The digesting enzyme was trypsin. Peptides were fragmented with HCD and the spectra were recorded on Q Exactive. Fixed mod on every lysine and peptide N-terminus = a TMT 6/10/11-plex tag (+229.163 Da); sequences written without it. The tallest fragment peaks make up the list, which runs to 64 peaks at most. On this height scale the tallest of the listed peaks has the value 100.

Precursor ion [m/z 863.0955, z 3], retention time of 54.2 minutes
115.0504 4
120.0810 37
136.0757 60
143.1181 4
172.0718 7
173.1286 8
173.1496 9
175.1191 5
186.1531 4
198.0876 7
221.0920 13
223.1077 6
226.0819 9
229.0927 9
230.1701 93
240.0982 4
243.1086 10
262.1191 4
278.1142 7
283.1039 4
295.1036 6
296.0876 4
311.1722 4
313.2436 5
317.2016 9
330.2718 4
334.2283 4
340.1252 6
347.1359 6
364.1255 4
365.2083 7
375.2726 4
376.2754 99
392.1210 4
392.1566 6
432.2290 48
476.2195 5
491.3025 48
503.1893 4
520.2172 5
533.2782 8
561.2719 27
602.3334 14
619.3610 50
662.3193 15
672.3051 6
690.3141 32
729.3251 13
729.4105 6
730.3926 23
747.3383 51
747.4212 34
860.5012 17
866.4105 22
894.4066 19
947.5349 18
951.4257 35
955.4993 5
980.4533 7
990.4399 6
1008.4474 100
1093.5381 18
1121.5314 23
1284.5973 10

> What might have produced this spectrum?
SDEEGFGGIYGGNQSLQQDK, probability 99%

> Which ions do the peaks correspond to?
115.0504	GG internal
120.0810	F immonium
136.0757	Y immonium
172.0718	GN internal
221.0920	YG internal
229.0927	GGN internal
230.1701	intact tag
243.1086	NQ internal
262.1191	GFG internal
278.1142	YGG internal
317.2016	b(1)
365.2083	y(4)-H2O 2+
376.2754	y(1)
392.1566	YGGN internal
432.2290	b(2)
491.3025	y(2)
533.2782	a(3)
561.2719	b(3)
602.3334	y(3)-NH3
619.3610	y(3)
662.3193	a(4)
672.3051	b(4)-H2O
690.3141	b(4)
729.3251	b(5)-H2O
729.4105	y(4)-H2O
730.3926	y(4)-NH3
747.3383	b(5)
747.4212	y(4)
860.5012	y(5)
866.4105	a(6)
894.4066	b(6)
947.5349	y(6)
951.4257	b(7)
980.4533	a(8)
990.4399	b(8)-H2O
1008.4474	b(8)
1093.5381	a(9)
1121.5314	b(9)
1284.5973	b(10)

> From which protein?
Late embryogenesis abundant protein (KIW84_024631, A0A9D4YJT2, Pisum sativum), residues 75 to 94.

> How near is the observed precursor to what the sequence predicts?
The theoretical m/z is 863.0941, which gives an error of +1.7 ppm.

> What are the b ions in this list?
b1, b2, b3, b4, b5, b6, b7, b8, b9 and b10.

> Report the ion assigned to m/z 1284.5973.
The ion b(10) gives the peak at m/z 1284.5973; it corresponds to the first 10 residues (SDEEGFGGIY), charge 1+.